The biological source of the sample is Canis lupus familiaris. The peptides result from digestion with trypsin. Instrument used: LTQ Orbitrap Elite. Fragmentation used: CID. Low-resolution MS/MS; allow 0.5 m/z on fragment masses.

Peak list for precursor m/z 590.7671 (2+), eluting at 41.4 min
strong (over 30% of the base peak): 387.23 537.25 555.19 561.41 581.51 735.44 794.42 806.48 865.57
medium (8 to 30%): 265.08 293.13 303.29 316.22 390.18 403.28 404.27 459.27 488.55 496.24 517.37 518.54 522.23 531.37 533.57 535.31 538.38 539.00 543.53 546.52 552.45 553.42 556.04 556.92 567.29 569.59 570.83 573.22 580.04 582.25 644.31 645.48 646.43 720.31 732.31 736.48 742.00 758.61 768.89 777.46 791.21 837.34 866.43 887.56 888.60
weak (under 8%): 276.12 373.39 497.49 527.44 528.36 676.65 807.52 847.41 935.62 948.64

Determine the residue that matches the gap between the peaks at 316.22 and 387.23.
The match is alanine (A): gap 71.01, residue mass 71.04.

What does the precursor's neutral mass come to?
From (m/z − 1.00728) × 2 we get 1179.520 Da.

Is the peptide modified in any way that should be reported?
Yes, the peptide carries oxidation on M8.

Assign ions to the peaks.
276.12 (y2 +EK); 537.25 (y4 +NM[Oxidation]); 794.42 (y6 +KE); 865.57 (y7 +A); 316.22 (b3 +NNS); 387.23 (b4 +A); 644.31 (b6 +KE); 847.41 (y7-H2O); 581.51 (precursor-H2O^2); 538.38 (y4 13C); 866.43 (y7 13C)

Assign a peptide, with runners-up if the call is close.
1) NNSAKENM[Oxidation]EK (99%)

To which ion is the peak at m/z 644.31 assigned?
You are looking at b6 at m/z 644.31, which corresponds to the first 6 residues (NNSAKE), charge 1+.

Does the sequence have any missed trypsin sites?
1, located after K5.